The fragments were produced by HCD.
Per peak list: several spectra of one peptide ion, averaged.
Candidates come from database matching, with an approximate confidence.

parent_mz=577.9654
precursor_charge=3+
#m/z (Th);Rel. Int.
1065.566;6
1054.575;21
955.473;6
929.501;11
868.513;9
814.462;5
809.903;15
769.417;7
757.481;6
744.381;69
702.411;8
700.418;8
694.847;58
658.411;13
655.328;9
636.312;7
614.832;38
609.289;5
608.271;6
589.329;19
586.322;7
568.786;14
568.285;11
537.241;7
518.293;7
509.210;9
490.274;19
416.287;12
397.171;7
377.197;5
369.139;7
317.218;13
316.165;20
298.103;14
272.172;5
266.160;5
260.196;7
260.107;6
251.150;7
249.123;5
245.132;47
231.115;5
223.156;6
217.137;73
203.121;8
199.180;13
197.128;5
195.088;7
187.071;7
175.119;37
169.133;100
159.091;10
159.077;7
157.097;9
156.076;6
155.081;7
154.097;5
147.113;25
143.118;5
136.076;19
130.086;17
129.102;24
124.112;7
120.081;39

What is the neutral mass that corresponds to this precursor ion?
From (m/z − 1.00728) × 3 we get 1730.874 Da.

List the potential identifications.
LMVC[Carbamidomethyl]GGGSRNPLLMAR
How sure: 99%
Runners-up: -

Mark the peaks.
ion	m/z
y1	175.119
a2	217.137
b2	245.132
internal LMA	316.165
y3	377.197
y11^2	586.322
y12^2	614.832
y13^2	694.847
y6	700.418
y14^2	744.381
y15^2	809.903
y7	814.462

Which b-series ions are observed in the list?
b2.

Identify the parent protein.
Anhydro-N-acetylmuramic acid kinase (anmK, P77570), residues 291 to 306.

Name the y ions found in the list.
y1, y3, y6, y7, y11, y12, y13, y14 and y15.

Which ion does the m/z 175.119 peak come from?
The peak at m/z 175.119 is the ion y1, which here means the last residue (R), charge 1+.